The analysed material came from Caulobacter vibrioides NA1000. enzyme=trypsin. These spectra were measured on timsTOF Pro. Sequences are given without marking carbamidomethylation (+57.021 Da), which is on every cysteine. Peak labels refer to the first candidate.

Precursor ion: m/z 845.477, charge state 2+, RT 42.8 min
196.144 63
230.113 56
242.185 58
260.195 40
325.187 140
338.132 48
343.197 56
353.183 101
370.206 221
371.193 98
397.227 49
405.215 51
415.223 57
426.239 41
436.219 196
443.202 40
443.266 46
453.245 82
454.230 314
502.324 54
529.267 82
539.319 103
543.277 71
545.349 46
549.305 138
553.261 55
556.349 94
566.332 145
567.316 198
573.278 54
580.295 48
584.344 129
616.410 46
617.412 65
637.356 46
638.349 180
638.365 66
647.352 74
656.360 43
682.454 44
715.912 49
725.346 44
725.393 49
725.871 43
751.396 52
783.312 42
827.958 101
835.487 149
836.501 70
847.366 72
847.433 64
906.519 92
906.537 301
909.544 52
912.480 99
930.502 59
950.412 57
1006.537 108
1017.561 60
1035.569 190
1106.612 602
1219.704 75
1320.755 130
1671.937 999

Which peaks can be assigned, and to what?
230.113: internal QT, 242.185: y2-H2O, 260.195: y2, 325.187: internal LQT-H2O, 343.197: internal LQT, 353.183: b3-NH3, 370.206: b3, 405.215: internal AGYI, 453.245: b4-H2O, 454.230: b4-NH3, 502.324: y4, 556.349: a5, 566.332: b5-H2O, 567.316: b5-NH3, 584.344: b5, 637.356: b6-H2O, 638.349: b6-NH3, 715.912: y13-H2O++, 835.487: y7, 906.537: y8, 912.480: b9, 1017.561: y9-H2O, 1035.569: y9, 1106.612: y10, 1219.704: y11, 1320.755: y12

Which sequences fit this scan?
QLQTLAEAGYIELIK
Certainty: 0.99
Other candidates: none in contention

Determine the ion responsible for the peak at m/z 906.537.
Identity of m/z 906.537: y8 - the last 8 residues (AGYIELIK), charge 1+.

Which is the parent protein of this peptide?
MarR/EmrR family transcriptional regulator (CCNA_00924, A0A0H3C5Y3), residues 44 to 58.

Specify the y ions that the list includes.
y2, y4, y7, y8, y9, y10, y11 and y12.

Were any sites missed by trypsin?
Zero missed sites.